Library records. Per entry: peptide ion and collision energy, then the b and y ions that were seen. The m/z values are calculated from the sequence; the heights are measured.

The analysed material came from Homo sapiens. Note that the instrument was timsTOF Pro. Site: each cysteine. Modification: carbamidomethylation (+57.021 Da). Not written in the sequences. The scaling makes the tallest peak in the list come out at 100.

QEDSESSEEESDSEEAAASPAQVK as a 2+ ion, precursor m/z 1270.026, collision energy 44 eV
246.181 32 y2
373.135 32 b3
542.330 88 y5
589.210 31 b5
629.362 89 y6
700.399 87 y7
771.436 12 y8
971.516 11 y10
1021.359 100 b9
1150.402 24 b10
1187.590 26 y12
1302.617 22 y13

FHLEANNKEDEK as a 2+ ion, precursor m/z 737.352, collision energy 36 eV
276.155 50 y2
285.135 100 b2
391.182 84 y3
398.219 52 b3
520.225 84 y4
527.261 36 b4
598.298 71 b5
648.320 63 y5
712.341 10 b6
947.443 39 y8
954.479 55 b8
1076.485 10 y9
1189.570 50 y10
1198.549 25 b10

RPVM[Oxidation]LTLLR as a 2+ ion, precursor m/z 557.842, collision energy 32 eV
288.203 100 y2
401.287 28 y3
500.265 76 b4
502.335 64 y4
613.349 52 b5
615.419 69 y5
714.397 58 b6
827.481 65 b7
861.523 53 y7
940.565 58 b8
958.575 32 y8